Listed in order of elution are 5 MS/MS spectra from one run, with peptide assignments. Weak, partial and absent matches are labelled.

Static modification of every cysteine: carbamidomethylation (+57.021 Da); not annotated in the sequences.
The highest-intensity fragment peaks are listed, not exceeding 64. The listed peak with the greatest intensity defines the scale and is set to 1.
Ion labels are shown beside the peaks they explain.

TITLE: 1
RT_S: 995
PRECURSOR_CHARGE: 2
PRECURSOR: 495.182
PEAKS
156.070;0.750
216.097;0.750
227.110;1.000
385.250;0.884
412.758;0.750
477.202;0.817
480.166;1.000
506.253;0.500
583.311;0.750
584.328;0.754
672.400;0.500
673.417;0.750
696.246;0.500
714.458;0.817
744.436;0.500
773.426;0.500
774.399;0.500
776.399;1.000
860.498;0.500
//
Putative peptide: not identified

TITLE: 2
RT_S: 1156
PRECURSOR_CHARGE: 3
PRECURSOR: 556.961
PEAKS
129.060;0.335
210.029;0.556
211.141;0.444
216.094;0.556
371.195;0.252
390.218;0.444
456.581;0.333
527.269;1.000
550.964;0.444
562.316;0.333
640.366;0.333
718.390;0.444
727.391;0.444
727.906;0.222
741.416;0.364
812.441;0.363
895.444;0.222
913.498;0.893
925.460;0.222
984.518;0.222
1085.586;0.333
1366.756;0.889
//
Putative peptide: unidentified

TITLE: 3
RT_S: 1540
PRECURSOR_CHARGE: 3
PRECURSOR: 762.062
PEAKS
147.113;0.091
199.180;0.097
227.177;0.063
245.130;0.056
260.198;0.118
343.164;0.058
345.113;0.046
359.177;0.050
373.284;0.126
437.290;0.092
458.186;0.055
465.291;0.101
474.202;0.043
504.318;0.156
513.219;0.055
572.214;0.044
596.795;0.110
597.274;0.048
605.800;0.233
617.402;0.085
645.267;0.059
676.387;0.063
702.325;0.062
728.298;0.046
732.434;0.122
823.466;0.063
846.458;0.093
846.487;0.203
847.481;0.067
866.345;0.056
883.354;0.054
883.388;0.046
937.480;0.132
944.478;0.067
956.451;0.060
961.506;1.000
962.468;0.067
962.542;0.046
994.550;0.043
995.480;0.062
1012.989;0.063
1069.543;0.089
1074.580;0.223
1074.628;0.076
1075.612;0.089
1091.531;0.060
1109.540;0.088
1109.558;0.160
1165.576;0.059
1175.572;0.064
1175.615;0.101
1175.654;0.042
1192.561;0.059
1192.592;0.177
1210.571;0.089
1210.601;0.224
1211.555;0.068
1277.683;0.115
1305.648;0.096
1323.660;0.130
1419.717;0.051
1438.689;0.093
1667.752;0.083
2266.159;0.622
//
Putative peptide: no confident match

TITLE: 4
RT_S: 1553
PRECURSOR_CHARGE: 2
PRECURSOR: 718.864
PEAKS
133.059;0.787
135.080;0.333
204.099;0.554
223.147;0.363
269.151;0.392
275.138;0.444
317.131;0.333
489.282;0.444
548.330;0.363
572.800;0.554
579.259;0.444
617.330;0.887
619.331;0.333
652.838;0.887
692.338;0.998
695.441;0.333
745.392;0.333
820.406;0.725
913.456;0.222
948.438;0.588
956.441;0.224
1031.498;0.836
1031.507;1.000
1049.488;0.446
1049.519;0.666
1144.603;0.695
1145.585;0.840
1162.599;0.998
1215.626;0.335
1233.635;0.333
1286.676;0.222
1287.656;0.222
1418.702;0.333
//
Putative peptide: none found

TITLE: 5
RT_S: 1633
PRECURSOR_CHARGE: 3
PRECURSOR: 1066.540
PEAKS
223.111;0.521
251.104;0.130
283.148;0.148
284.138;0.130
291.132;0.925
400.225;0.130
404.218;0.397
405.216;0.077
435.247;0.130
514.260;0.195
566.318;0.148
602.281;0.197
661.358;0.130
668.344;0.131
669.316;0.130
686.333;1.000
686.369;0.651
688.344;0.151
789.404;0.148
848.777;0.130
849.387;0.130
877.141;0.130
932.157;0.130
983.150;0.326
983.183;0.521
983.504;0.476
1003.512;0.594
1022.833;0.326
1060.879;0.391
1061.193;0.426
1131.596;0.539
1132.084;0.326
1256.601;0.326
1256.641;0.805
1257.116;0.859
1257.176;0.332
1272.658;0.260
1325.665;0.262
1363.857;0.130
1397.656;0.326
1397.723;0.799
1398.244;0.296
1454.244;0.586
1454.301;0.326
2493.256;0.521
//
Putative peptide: unidentified

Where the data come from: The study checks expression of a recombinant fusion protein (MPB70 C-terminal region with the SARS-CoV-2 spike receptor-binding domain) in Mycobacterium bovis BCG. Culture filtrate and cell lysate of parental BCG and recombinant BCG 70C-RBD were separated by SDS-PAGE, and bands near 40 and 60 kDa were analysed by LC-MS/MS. Conditions of this sample: organism: Mycobacterium bovis BCG; medium: Sauton medium; extract: SDS-PAGE gel band, in-gel trypsin digest. Proteins were proteolysed with trypsin. MS instrument: TripleTOF 5600.